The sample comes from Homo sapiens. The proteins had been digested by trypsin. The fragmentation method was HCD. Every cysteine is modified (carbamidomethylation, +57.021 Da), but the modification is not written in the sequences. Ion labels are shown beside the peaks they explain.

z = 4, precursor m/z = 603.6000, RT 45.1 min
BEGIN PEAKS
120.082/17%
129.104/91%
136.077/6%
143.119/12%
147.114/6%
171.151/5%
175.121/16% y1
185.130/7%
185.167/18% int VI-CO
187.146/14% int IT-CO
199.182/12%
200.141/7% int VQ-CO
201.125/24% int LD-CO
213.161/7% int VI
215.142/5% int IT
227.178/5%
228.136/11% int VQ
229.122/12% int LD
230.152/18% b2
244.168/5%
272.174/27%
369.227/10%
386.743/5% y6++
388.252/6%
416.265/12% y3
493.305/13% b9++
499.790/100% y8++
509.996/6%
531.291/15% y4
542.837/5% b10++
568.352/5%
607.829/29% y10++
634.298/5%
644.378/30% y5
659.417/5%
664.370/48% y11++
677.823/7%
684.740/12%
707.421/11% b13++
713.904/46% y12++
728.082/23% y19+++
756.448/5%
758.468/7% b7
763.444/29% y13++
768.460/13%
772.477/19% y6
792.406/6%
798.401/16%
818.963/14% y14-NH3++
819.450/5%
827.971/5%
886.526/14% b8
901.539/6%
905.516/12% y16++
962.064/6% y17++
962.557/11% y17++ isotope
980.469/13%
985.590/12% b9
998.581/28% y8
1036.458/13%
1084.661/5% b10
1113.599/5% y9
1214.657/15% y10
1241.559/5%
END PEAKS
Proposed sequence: TKMKLGVQVVITDPEKLDQIR
Conf.: 99%
Modified residues: none
Calculated mass: 2410.3618 Da
Share of listed intensity explained: 66%
Backbone bonds with an ion: 15 of 20
Species: Homo sapiens